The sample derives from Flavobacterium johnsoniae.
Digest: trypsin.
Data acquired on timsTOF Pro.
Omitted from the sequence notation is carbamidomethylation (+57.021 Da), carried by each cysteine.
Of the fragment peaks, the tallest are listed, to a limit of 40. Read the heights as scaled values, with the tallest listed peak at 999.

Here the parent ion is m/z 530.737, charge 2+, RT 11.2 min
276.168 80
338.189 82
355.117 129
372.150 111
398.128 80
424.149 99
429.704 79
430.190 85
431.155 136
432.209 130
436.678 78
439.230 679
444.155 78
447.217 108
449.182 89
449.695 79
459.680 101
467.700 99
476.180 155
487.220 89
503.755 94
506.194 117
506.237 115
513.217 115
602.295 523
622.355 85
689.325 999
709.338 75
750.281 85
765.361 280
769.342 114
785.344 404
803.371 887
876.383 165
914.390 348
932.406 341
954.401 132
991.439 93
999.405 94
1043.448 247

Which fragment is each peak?
- 689.325: y5
- 803.371: y6
- 439.230: y3
- 602.295: y4
- 785.344: y6-H2O
- 914.390: y7-H2O
- 932.406: y7
- 372.150: b4
- 276.168: y2

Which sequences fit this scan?
AGENSYYTR
How sure: high

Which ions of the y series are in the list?
y2, y3, y4, y5, y6 and y7.

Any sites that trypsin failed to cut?
No.